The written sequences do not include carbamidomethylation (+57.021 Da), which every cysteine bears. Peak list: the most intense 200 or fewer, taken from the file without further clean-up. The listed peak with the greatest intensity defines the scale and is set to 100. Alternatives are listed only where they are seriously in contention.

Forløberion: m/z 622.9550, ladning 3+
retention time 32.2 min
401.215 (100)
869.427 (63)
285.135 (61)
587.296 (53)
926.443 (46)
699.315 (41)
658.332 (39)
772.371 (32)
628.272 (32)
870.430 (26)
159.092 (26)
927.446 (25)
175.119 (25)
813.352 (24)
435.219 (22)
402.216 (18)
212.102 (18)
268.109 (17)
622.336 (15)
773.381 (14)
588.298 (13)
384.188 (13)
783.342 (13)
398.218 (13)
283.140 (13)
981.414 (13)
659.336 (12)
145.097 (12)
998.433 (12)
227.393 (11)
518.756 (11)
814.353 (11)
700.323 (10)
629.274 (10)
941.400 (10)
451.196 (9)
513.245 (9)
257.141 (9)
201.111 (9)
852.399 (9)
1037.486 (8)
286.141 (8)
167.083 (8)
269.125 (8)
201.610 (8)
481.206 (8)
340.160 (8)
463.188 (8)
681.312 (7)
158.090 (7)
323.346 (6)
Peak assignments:
175.119  y(1) +R
401.215  y(3) +PE
201.111  y(3)^2+
587.296  y(4) +W
658.332  y(5) +A
772.371  y(6) +N
869.427  y(7) +P
435.219  y(7)^2+
926.443  y(8) +G
285.135  b(2) +FH
398.218  b(3) +L
513.245  b(4) +D
628.272  b(5) +D
699.315  b(6) +A
813.352  b(7) +N
941.400  b(8) +Q
998.433  b(9) +G
158.090  y(1)-17
384.188  y(3)-17
852.399  y(7)-17
1037.486  y(9)-17
518.756  y(9)-18^2+
981.414  b(9)-17
257.141  a(2)
212.102  internal PN
269.125  internal GPN
283.140  internal QGP
340.160  internal GPNA
481.206  internal HLDD
159.092  W immonium
286.141  b(2) M+1
402.216  y(3) M+1
588.298  y(4) M+1
629.274  b(5) M+1
659.336  y(5) M+1
700.323  b(6) M+1
773.381  y(6) M+1
814.353  b(7) M+1
870.430  y(7) M+1
927.446  y(8) M+1
Peptide: FHLDDANQGPNAWPER (confidence 0.99)
Molecular formula: C82H115N25O26
Calculated monoisotopic mass: 1865.8445 Da
Matched intensity: 89%
Cleavages seen: 13 of 15
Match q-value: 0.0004

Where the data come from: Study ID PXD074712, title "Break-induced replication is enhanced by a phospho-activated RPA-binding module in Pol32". Species listed for the study: Escherichia coli and Saccharomyces cerevisiae. Experimental condition: material: recombinant Trx-Pol32 RBM (aa 248-264) fusion protein expressed in E. coli; treatment: in vitro kinase reaction with TAP-tagged Cdc5. Cleavage enzyme: trypsin. The measurements used Orbitrap Exploris 480 as the mass spectrometer and HCD for fragmentation.